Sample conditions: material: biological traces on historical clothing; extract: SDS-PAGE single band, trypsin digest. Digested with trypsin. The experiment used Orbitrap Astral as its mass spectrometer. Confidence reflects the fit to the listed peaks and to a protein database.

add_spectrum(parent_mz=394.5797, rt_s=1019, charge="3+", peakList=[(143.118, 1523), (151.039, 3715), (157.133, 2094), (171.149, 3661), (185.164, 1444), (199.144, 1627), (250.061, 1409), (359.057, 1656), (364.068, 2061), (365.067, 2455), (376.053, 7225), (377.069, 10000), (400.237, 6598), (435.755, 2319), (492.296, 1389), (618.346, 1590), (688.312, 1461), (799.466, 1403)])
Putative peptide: VVLAPNKEALK, 0.90
Modifications: none
Formula: C54H96N14O15
Cleavages seen: 3 of 10
Precursor neutral mass: 1180.717 Da
Residues whose order the peaks leave open: P5-K11
Ions assigned: a2 171.15 | b2 199.14 | y7 2+ 400.24 | y8 2+ 435.76 | y9 2+ 492.30 | y7 799.47